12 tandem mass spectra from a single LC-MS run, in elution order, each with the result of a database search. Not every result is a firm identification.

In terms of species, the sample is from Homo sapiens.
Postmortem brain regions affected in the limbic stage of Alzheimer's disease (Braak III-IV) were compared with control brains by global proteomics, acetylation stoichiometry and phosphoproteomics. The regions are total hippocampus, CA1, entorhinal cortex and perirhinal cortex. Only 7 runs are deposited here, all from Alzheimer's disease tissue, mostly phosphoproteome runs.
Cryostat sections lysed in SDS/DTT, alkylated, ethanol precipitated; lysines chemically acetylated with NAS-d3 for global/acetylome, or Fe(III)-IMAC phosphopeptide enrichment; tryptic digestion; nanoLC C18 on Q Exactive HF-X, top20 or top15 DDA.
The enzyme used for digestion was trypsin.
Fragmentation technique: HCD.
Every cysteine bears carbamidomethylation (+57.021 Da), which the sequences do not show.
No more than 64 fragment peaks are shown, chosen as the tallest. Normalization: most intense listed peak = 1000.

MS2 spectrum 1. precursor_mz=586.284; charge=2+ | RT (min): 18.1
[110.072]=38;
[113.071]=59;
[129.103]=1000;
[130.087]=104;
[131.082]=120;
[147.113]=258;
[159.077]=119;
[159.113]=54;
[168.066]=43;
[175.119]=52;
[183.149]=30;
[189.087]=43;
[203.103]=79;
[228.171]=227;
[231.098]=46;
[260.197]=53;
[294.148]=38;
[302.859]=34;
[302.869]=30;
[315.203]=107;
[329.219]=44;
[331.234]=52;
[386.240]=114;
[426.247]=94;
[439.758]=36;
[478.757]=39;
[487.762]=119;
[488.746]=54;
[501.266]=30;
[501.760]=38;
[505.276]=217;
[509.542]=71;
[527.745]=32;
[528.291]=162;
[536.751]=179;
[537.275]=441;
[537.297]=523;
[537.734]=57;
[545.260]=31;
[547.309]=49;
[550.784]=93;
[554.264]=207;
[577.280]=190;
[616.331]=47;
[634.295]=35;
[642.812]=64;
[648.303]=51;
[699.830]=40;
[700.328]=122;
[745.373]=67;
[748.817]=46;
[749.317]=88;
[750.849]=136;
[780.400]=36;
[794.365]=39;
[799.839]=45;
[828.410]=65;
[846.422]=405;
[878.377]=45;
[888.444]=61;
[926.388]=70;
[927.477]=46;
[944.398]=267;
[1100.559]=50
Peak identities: 147.113 (y1 +K); 260.197 (y2 +L); 331.234 (y3 +A); 547.309 (y5 +SE); 944.398 (y8 +TES(+79.97)); 536.751 (y9^2 +K); 228.171 (b2 +VK); 329.219 (b3 +T); 129.103 (y1-18); 130.087 (y1-17); 616.331 (y6-98); 745.373 (y7-98); 846.422 (y8-98); 926.388 (y8-18); 487.762 (y9-98^2); 527.745 (y9-18^2); 927.477 (b9-98); 537.297 (parent-98^2); 577.280 (parent-18^2)
Candidates:
* VKTES(+79.97)SEALK [very likely]
Chemical formula: C46H83N12O21P

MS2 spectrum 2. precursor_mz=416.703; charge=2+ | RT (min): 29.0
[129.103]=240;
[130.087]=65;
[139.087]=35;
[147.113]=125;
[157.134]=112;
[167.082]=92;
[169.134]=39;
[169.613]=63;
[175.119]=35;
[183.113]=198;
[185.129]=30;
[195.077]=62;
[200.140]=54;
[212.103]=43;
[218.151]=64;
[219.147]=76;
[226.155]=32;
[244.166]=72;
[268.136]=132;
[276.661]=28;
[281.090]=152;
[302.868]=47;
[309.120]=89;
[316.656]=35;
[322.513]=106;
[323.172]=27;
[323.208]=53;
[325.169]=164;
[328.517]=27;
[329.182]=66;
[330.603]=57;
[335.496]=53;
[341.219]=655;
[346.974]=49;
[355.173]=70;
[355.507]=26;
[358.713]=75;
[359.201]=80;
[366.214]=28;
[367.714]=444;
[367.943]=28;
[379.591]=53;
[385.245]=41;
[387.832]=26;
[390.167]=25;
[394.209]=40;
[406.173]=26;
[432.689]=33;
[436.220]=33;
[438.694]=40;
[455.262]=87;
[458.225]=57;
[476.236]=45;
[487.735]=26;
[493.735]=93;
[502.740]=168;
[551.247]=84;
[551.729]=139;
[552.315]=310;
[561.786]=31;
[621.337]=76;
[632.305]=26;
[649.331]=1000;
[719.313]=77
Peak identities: 147.113 (y1 +K); 244.166 (y2 +P); 341.219 (y3 +P); 455.262 (y4 +N); 552.315 (y5 +P); 276.661 (y5^2); 719.313 (y6 +S(+79.97)); 281.090 (b2 +LS(+79.97)); 129.103 (y1-18); 130.087 (y1-17); 226.155 (y2-18); 323.208 (y3-18); 621.337 (y6-98); 183.113 (b2-98); 394.209 (b4-98); 367.714 (parent-98^2)
Candidates:
* LS(+79.97)PNPPK [near certain]
Chemical formula: C34H58N9O13P

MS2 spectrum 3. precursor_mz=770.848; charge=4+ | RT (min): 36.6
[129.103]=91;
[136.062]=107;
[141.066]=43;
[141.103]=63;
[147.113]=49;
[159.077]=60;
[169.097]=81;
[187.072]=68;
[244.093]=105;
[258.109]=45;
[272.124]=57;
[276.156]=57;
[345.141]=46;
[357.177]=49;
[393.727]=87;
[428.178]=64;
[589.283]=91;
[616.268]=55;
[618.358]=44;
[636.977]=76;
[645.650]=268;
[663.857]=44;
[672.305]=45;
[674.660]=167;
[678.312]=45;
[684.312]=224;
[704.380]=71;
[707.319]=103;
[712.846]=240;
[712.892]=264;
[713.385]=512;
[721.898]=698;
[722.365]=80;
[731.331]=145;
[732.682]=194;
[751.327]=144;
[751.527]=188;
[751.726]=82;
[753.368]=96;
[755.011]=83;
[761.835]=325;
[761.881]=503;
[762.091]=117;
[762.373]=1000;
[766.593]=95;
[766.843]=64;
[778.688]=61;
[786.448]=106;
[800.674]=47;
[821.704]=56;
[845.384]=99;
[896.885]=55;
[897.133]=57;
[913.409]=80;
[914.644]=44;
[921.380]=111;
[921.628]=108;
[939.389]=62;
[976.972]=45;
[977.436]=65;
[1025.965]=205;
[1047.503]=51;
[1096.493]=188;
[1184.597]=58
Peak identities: 147.113 (y1 +K); 276.156 (y2 +E); 589.283 (y5 +PSE); 1096.493 (y21^2); 731.331 (y21^3); 755.011 (y22^3 +A); 778.688 (y23^3 +A); 821.704 (y24^3 +E); 845.384 (y25^3 +A); 187.072 (b2 +GE); 244.093 (b3 +G); 345.141 (b4 +T); 129.103 (y1-18); 1047.503 (y21-98^2); 428.178 (b5-18); 159.077 (a2); 766.593 (parent-17^4); 766.843 (parent-17^4 isotope)
Candidates:
* GEGTTTAEAAPATGSKPDEPGKAGET(+79.97)PSEEK [toss-up]
* GEGTTTAEAAPATGS(+79.97)KPDEPGKAGETPSEEK [long shot]
* GEGTTTAEAAPAT(+79.97)GSKPDEPGKAGETPSEEK [long shot]
These differ only in where the modification sits.

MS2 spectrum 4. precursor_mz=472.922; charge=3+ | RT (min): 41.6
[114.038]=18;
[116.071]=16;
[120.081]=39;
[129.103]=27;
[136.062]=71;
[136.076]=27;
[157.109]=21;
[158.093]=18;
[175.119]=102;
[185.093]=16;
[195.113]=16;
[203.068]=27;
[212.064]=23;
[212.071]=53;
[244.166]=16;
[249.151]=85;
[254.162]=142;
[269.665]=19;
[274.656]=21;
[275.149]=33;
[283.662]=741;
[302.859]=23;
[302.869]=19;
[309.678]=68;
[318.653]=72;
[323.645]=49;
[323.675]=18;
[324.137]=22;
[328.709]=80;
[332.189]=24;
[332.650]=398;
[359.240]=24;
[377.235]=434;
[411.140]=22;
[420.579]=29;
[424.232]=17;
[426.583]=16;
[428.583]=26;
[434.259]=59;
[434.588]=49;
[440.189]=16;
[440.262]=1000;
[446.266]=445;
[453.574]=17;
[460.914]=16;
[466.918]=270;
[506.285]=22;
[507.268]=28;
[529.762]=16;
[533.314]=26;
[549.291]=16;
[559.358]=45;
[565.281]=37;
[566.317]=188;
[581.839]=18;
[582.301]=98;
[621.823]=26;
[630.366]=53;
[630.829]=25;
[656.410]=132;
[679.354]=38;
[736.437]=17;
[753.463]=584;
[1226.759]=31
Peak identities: 175.119 (y1 +R); 359.240 (y3 +AL); 559.358 (y5 +SL); 656.410 (y6 +P); 328.709 (y6^2); 753.463 (y7 +P); 377.235 (y7^2); 582.301 (y10^2 +SRS(+79.97)); 630.829 (y11^2 +P); 254.162 (b2 +RP); 249.151 (b4^2 +SR); 332.650 (b5^2 +S(+79.97)); 529.762 (b9^2); 565.281 (b10^2 +A); 621.823 (b11^2 +L); 157.109 (y1-18); 158.093 (y1-17); 736.437 (y7-17); 533.314 (y10-98^2); 581.839 (y11-98^2); 566.317 (b5-98); 283.662 (b5-98^2); 323.645 (b5-18^2); 324.137 (b5-17^2); 332.189 (b6-98^2); 424.232 (b8-98^2); 440.262 (parent-98^3); 466.918 (parent-18^3); 185.093 (internal PS); 195.113 (internal PP); 411.140 (internal SRS(+79.97))
Candidates:
* RPSRS(+79.97)PPSLALR [near certain]
Chemical formula: C57H102N21O19P

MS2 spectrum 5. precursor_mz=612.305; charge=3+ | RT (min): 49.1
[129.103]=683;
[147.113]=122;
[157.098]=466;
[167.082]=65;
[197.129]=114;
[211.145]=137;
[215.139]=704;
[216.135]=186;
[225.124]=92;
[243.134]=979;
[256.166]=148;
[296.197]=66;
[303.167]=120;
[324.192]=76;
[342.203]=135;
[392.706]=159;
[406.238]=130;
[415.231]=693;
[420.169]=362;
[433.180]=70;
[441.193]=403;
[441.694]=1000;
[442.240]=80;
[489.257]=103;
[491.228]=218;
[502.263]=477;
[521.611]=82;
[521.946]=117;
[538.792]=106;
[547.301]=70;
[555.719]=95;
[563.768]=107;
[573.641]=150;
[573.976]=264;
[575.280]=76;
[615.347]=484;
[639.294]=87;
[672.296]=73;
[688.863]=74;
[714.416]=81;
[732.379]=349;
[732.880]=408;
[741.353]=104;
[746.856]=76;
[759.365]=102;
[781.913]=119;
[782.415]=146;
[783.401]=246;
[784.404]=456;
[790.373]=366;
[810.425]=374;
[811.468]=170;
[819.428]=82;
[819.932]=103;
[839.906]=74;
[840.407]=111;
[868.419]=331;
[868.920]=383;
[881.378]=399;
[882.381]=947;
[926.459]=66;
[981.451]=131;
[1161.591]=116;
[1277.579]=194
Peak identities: 147.113 (y1 +K); 415.231 (y4 +PGN); 502.263 (y5 +S); 615.347 (y6 +L); 714.416 (y7 +V); 811.468 (y8 +P); 406.238 (y8^2); 1277.579 (y12); 639.294 (y12^2); 746.856 (y14^2 +SK); 790.373 (y15^2 +S); 839.906 (y16^2 +V); 868.419 (y17^2 +G); 157.098 (b2 +VG); 256.166 (b3 +V); 759.365 (b15^2); 819.428 (y17-98^2); 926.459 (b10-98); 129.103 (a2); 303.167 (internal SSK); 819.932 (y17-98^2 isotope); 840.407 (y16^2 isotope); 868.920 (y17^2 isotope)
Candidates:
* VGVSSKPDS(+79.97)SPVLSPGNK [toss-up]
* VGVSSKPDSS(+79.97)PVLSPGNK [toss-up]
These differ only in where the modification sits.

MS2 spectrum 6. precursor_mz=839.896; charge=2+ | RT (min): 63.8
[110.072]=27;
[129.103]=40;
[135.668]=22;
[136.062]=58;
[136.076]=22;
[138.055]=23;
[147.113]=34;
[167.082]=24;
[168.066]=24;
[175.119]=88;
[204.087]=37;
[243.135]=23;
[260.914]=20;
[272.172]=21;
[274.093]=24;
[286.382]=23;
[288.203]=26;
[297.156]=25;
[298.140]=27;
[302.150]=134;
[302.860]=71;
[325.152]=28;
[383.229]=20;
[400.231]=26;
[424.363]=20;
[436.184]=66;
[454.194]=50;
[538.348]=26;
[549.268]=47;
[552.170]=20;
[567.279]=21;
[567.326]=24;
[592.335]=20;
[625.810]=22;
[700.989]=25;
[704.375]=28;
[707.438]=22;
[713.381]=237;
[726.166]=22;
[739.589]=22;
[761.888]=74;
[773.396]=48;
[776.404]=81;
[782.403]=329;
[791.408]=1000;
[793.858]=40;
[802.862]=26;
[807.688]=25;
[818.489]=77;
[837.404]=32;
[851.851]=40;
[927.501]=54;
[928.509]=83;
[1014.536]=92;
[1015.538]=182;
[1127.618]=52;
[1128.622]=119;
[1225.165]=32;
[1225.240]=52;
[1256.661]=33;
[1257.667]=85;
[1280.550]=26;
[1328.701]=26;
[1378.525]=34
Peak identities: 175.119 (y1 +R); 288.203 (y2 +L); 538.348 (y4 +HL); 927.501 (y8); 1014.536 (y9 +S); 1127.618 (y10 +L); 1256.661 (y11 +E); 552.170 (b5); 325.152 (b4-98); 454.194 (b5-98); 567.279 (b6-98); 110.072 (immonium H)
Candidates:
* S(+79.97)SPAELSSSSQHLLR [toss-up]
* SS(+79.97)PAELSSSSQHLLR [long shot]
These differ only in where the modification sits.

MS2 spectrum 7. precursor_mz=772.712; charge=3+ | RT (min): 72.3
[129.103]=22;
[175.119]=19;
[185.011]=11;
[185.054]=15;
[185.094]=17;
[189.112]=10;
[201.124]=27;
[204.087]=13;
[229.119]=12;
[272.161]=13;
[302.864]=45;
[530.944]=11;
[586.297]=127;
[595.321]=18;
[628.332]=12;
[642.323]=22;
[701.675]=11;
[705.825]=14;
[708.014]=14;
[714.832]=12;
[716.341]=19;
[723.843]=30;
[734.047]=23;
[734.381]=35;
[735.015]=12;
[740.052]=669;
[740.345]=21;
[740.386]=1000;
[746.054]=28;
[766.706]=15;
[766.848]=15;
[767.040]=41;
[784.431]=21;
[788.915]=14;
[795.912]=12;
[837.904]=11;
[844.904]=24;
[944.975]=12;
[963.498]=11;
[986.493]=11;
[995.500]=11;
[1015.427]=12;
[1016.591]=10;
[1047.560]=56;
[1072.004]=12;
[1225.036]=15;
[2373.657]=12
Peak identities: 175.119 (y1 +R); 642.323 (y6); 586.297 (y10^2); 766.848 (y13^2 +PPS(+79.97)); 844.904 (y14^2 +R); 735.015 (y19^3); 272.161 (b3 +IGT); 628.332 (b6 +LQD); 784.431 (b7 +R); 837.904 (b14^2); 795.912 (y14-98^2); 1047.560 (b10-98); 788.915 (b14-98^2); 740.052 (parent-98^3); 766.706 (parent-18^3); 767.040 (parent-17^3); 740.386 (parent-98^3 isotope)
Candidates:
* IGTLQDRPPS(+79.97)PFREPPGSER [very likely]
Chemical formula: C97H155N30O34P

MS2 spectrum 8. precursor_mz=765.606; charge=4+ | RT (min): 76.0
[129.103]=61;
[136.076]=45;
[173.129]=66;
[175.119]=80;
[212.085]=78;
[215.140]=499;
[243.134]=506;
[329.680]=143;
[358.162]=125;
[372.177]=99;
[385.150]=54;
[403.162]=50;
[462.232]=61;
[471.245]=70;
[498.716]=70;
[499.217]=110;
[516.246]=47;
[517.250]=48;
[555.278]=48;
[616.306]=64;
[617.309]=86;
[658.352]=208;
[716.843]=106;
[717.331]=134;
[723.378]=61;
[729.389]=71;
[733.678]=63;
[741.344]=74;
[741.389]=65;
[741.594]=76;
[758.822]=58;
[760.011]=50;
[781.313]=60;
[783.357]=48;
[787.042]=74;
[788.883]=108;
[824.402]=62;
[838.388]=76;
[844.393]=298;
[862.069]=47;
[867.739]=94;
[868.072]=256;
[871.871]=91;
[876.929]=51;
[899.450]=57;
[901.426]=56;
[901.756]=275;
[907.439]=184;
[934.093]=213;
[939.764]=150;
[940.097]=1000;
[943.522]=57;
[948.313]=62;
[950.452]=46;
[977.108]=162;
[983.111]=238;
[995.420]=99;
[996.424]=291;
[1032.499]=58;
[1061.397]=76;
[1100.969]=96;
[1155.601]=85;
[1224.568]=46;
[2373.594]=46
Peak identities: 175.119 (y1 +R); 462.232 (y4 +ASE); 658.352 (y6 +PV); 329.680 (y6^2); 729.389 (y7 +A); 943.522 (y9 +TL); 1155.601 (y11 +PD); 867.739 (y25^3); 901.426 (y26^3 +T); 939.764 (y27^3 +D); 243.134 (b2 +LE); 358.162 (b3 +D); 499.217 (b10^2); 215.140 (a2); 868.072 (y25^3 isotope)
Candidates:
* LEDTAGDTGHSSLEAPRS(+79.97)PDTLAPVASER [toss-up]
* LEDTAGDTGHS(+79.97)SLEAPRSPDTLAPVASER [long shot]
* LEDTAGDTGHSS(+79.97)LEAPRSPDTLAPVASER [long shot]
These differ only in where the modification sits.

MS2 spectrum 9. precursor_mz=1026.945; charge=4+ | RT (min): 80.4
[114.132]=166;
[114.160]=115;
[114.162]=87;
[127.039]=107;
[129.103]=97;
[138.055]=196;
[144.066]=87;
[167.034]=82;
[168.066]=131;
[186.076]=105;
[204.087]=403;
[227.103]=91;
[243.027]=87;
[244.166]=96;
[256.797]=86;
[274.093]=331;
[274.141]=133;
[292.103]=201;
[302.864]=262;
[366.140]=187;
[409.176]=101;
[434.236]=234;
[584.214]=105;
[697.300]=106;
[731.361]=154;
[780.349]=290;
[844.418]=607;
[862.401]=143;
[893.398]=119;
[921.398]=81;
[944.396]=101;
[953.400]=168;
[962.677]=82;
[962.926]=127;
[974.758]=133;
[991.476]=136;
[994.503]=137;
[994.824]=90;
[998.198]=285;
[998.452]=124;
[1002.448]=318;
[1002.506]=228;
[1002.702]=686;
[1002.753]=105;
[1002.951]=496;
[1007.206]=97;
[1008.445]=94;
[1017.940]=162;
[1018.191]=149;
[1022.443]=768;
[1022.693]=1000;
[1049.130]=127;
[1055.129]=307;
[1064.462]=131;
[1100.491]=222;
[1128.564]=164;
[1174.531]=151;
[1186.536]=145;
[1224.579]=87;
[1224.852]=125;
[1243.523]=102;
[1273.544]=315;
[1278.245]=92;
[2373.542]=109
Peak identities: 434.236 (y4); 844.418 (y8); 780.349 (y15^2); 893.398 (y17^2 +PE); 1100.491 (y21^2); 1186.536 (y23^2 +TA); 1174.531 (y33^3); 584.214 (b5); 697.300 (b6 +L); 953.400 (b17^2); 1273.544 (b23^2); 974.758 (b27^3); 1008.445 (b28^3 +T); 1243.523 (b35^3); 731.361 (y15-98^2); 944.396 (b17-18^2); 1002.448 (parent-98^4); 1022.443 (parent-18^4); 1022.693 (parent-17^4); 227.103 (internal PE); 1002.702 (parent-98^4 isotope); 1002.951 (parent-98^4 2nd isotope)
Candidates:
* EEMGHLMQAEDTSHHTAPMSVPEPHAATAS(+79.97)PPTDGTTR [likely]
* EEMGHLMQAEDTSHHTAPMSVPEPHAAT(+79.97)ASPPTDGTTR [long shot]
These differ only in where the modification sits.

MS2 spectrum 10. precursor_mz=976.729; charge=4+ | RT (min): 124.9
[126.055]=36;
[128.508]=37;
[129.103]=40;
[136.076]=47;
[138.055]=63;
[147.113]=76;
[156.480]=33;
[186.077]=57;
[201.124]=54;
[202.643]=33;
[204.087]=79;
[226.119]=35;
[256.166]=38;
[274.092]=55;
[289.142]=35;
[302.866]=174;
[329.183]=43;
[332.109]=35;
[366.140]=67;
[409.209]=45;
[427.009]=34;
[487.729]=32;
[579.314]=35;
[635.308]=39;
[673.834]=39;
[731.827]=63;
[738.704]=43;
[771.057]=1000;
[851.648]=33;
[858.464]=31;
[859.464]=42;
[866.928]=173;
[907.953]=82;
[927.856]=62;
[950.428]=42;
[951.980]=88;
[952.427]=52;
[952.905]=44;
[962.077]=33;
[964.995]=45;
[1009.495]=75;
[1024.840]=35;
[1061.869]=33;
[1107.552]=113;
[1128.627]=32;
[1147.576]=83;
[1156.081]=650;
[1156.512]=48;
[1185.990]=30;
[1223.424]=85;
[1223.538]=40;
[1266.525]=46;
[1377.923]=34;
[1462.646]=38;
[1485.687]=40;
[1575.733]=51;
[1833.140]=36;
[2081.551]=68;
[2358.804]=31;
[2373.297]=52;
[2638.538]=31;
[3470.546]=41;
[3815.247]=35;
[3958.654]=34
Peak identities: 147.113 (y1 +K); 409.209 (y8^2); 866.928 (y17^2); 951.980 (y19^2 +GL); 1009.495 (y20^2 +D); 1107.552 (y22^2 +PV); 738.704 (y22^3); 1156.081 (y23^2 +P); 771.057 (y23^3); 201.124 (b2 +SI); 329.183 (b3 +Q); 1266.525 (b12); 129.103 (y1-18); 1147.576 (y23-17^2); 1462.646 (b14-18); 1575.733 (b15-18); 226.119 (internal PQ); 579.314 (internal PPVDGL)
Candidates:
* SIQTS(+79.97)PTEEGGVLTLPPVDGLPGRPPCPPGAESGPQTK [likely]
* SIQT(+79.97)SPTEEGGVLTLPPVDGLPGRPPCPPGAESGPQTK [long shot]
* SIQTSPT(+79.97)EEGGVLTLPPVDGLPGRPPCPPGAESGPQTK [long shot]
These differ only in where the modification sits.

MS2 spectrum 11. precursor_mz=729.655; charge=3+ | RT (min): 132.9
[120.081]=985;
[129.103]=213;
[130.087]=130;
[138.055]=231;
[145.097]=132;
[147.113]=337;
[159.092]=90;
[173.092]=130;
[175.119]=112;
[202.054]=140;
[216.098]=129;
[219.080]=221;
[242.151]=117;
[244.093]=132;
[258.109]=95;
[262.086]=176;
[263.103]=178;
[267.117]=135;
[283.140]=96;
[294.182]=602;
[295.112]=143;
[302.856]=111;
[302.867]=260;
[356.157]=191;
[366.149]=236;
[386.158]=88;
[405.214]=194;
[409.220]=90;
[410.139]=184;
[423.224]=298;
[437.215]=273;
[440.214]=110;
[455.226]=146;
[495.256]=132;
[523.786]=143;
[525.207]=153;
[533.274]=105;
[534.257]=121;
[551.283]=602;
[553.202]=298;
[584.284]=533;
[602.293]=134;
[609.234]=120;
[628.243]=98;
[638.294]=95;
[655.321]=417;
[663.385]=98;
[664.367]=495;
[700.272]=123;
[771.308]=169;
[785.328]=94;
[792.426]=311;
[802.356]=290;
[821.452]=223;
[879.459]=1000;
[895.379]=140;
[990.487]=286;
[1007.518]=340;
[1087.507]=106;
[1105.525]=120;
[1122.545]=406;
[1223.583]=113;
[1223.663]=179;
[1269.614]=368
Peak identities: 147.113 (y1 +K); 294.182 (y2 +F); 423.224 (y3 +E); 551.283 (y4 +Q); 664.367 (y5 +I); 792.426 (y6 +Q); 879.459 (y7 +S); 1007.518 (y8 +Q); 1122.545 (y9 +D); 1269.614 (y10 +F); 173.092 (b2 +AT); 553.202 (b5 +S(+79.97)NV); 700.272 (b6 +F); 771.308 (b7 +A); 129.103 (y1-18); 130.087 (y1-17); 405.214 (y3-18); 533.274 (y4-18); 534.257 (y4-17); 990.487 (y8-17); 495.256 (y8-18^2); 1105.525 (y9-17); 356.157 (b4-98); 455.226 (b5-98); 602.293 (b6-98); 145.097 (a2); 525.207 (a5); 216.098 (internal QS); 219.080 (internal AM(+15.99)); 242.151 (internal QI); 244.093 (internal DQ); 258.109 (internal QE); 263.103 (internal FD); 267.117 (internal M(+15.99)F-28); 295.112 (internal M(+15.99)F); 366.149 (internal FAM(+15.99)); 410.139 (internal M(+15.99)FD); 120.081 (immonium F)
Candidates:
* ATS(+79.97)NVFAM(+15.99)FDQSQIQEFK [very likely]
Chemical formula: C93H140N23O34PS

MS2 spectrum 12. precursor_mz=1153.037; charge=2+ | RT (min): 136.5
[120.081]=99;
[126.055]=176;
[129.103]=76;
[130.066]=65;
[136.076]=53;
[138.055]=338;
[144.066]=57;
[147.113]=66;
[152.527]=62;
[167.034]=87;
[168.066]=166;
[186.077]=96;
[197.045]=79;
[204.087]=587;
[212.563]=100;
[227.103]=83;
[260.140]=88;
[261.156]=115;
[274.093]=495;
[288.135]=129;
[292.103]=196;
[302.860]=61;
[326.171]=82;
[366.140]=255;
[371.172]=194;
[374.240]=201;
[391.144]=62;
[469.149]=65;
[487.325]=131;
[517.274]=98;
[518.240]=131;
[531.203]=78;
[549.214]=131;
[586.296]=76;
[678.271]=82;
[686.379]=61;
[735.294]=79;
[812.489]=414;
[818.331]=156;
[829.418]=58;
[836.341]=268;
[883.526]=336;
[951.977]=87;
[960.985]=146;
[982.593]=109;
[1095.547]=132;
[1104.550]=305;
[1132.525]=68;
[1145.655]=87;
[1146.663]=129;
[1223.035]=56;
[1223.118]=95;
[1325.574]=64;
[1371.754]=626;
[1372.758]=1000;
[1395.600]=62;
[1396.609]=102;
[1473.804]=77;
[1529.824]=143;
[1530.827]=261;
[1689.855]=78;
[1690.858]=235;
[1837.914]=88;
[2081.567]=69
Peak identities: 147.113 (y1 +K); 261.156 (y2 +N); 374.240 (y3 +L); 487.325 (y4 +I); 812.489 (y7 +PEV); 883.526 (y8 +A); 982.593 (y9 +V); 1145.655 (y10 +Y); 1371.754 (y12 +PE); 686.379 (y12^2); 1529.824 (y14 +GT); 1689.855 (y15 +C); 288.135 (b2 +TW); 469.149 (b3 +T(+79.97)); 129.103 (y1-18); 371.172 (b3-98); 518.240 (b4-98); 678.271 (b5-98); 735.294 (b6-98); 836.341 (b7-98); 1395.600 (b12-98); 260.140 (a2); 326.171 (internal PEV); 120.081 (immonium F); 136.076 (immonium Y); 1372.758 (y12 isotope); 1396.609 (b12-98 isotope); 1530.827 (y14 isotope)
Candidates:
* TWT(+79.97)FCGTPEYVAPEVILNK [very likely]
* T(+79.97)WTFCGTPEYVAPEVILNK [long shot]
These differ only in where the modification sits.
Chemical formula: C103H154N23O33PS